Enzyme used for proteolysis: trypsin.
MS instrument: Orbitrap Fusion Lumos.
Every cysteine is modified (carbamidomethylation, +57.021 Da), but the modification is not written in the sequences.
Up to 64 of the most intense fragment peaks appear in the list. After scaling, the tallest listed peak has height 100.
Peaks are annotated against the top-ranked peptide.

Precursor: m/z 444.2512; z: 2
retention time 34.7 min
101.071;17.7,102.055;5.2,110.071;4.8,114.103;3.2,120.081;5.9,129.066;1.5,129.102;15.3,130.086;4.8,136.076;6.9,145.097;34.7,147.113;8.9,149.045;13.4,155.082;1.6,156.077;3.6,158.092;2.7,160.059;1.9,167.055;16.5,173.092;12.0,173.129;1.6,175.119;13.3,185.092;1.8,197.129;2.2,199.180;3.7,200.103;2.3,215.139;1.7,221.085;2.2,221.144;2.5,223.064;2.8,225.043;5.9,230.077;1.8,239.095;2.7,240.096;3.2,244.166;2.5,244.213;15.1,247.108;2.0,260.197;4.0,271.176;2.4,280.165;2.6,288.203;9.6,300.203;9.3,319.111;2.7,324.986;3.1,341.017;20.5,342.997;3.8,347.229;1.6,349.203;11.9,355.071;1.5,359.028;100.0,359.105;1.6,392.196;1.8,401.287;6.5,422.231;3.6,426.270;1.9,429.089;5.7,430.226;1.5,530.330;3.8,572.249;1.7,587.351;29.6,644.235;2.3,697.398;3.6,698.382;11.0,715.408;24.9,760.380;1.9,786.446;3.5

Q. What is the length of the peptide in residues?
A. Length: 8 residues.

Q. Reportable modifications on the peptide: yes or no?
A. No.

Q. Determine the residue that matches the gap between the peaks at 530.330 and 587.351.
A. Gap of 57.021 observed, consistent with residue mass 57.021 for glycine (G).

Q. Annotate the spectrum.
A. y1 +R at 175.119 | y2 +L at 288.203 | y3 +L at 401.287 | y4 +E at 530.330 | y5 +G at 587.351 | y6 +Q at 715.408 | y7 +A at 786.446 | b2 +TA at 173.092 | y1-NH3 at 158.092 | y2-NH3 at 271.176 | y6-H2O at 697.398 | y6-NH3 at 698.382 | y6-H2O²⁺ at 349.203 | b2-H2O at 155.082 | a2 at 145.097 | imm Q at 101.071 | imm E at 102.055

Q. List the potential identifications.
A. TAQGELLR, 99%

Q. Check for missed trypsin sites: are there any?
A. None.

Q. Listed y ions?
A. y1, y2, y3, y4, y5, y6 and y7.